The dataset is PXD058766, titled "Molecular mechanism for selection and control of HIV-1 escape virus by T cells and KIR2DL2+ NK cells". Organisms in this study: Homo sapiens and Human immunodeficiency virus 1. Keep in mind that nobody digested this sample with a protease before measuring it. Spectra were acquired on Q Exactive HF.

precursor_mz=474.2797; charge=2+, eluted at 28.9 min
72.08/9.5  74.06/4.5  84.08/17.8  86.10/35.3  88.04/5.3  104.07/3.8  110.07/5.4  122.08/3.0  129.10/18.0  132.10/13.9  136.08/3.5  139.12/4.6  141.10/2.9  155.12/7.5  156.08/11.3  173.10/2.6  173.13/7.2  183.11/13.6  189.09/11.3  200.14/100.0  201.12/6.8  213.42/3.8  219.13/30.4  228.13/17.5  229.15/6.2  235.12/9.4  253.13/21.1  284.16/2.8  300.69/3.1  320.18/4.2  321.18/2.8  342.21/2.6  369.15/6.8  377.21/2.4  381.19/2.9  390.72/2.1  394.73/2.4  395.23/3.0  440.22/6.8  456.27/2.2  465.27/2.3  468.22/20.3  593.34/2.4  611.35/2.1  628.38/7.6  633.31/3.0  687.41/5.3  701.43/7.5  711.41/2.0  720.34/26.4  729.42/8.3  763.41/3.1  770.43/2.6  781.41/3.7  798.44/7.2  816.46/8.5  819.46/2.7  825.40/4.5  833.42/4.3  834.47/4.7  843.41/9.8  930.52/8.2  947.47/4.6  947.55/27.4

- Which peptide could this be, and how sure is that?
  KAKNSVTSL - secure, 98%

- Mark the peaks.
  132.10 y1 | 219.13 y2 | 320.18 y3 | 819.46 y8 | 200.14 b2 | 628.38 b6 | 729.42 b7 | 816.46 b8 | 201.12 y2-H2O | 183.11 b2-NH3 | 611.35 b6-NH3 | 711.41 b7-H2O | 798.44 b8-H2O | 701.43 a7 | 465.27 p-H2O++ | 947.55 p | 189.09 internal TS | 72.08 imm(V) | 74.06 imm(T) | 84.08 imm(K-NH3) | 86.10 imm(L/I)

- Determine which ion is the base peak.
  What appears at m/z 200.14 is b2, namely the first 2 residues (KA), charge 1+.